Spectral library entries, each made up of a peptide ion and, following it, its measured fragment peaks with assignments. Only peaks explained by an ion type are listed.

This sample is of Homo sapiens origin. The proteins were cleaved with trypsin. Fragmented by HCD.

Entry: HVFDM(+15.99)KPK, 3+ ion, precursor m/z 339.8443
72.08 17 imm. V;
74.06 9 y1²⁺;
84.08 91 imm. K-NH3;
88.04 15 imm. D;
101.11 5 imm. K;
110.07 100 imm. H;
120.08 25 imm. F;
129.10 85 y1-H2O;
130.09 11 y1-NH3;
147.11 20 y1;
209.14 64 a2;
226.16 19 y2-H2O;
227.14 5 y2-NH3;
228.15 81 y4-CH4SO²⁺;
237.13 72 b2;
244.17 54 y2;
260.15 20 y4²⁺;
276.14 4 internal-M(+15.99)K;
318.51 34 prec-CH4SO³⁺;
354.25 3 y3-H2O;
366.19 15 b3-H2O;
372.26 10 y3;
384.20 12 b3;
391.20 3 y6²⁺;
455.30 3 y4-CH4SO;
499.23 41 b4
Match probability: 0.99